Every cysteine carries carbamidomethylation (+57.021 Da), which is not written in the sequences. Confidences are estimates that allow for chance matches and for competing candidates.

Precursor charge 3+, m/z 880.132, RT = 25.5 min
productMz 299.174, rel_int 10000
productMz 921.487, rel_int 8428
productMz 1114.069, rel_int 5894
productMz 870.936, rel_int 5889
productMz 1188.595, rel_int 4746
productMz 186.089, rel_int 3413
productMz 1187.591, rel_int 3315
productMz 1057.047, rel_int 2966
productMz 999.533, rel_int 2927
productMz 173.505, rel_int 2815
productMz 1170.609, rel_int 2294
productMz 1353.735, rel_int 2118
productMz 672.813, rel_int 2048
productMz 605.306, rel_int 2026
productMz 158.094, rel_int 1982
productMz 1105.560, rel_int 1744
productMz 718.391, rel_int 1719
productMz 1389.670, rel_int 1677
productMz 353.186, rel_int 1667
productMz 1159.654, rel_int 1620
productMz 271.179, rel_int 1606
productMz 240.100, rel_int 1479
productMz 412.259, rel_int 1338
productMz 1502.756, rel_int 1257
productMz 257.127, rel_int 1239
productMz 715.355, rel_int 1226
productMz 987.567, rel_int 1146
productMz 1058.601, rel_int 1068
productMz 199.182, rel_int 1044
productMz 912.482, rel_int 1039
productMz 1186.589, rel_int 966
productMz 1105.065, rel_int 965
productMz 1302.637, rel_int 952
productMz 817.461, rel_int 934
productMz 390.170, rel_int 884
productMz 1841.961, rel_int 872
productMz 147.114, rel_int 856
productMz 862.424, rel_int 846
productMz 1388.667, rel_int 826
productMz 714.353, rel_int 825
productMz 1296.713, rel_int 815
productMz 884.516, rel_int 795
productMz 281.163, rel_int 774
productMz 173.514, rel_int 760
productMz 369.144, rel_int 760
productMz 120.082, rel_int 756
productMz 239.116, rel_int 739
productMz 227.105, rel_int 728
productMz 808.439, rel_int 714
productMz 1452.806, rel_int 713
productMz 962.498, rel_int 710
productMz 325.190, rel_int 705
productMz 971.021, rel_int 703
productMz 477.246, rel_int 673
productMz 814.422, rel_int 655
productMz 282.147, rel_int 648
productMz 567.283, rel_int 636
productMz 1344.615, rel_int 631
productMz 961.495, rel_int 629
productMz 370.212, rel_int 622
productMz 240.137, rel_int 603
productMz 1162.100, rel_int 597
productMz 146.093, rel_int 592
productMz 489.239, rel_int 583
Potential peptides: {"NALINN(deam)GVPEYVGHTAGLVIGAGGTSR": 0.98}
Modified residues: deamidation on N6
Formula: C114H184N34O38
Matched intensity: 61%
Residues the ladder does not order: N1-A2, P9-E10, G17-L18, G21-A22, G23-R27
Peak annotations:
a2+: 158.094
b2+: 186.089
internal PE: 227.105
internal HT: 239.116
a3+: 271.179
b3-H2O+: 281.163
b3-NH3+: 282.147
b3+: 299.174
internal PEY: 390.170
b4+: 412.259
y5+: 477.246
internal VPEY: 489.239
y7+: 605.306
y8+: 718.391
y17++: 808.439
y9+: 817.461
y19-H2O++: 912.482
y19++: 921.487
y20++: 971.021
y11+: 987.567
y21++: 999.533
y22++: 1057.047
y12+: 1058.601
y23-H2O++: 1105.065
y23-NH3++: 1105.560
y23++: 1114.069
y13+: 1159.654
y24-NH3++: 1162.100
y24++: 1170.609
b11+: 1186.589
y14+: 1296.713
y15+: 1353.735
y16+: 1452.806
y19+: 1841.961

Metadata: Source species: Saccharomyces cerevisiae. Yeast OrthoRep populations carrying the Arabidopsis methionine synthases AtMS1 or AtMS2 were continuously evolved under rising selenomethionine in methionine-free medium. Label-free untargeted proteomics compared evolved with unevolved (starter) populations of each enzyme to assess target enzyme abundance and host methionine metabolic adaptation. Conditions of this sample: method: nano C18 LC, Orbitrap Fusion DDA, label-free. Digestion protease: trypsin. These are HCD spectra.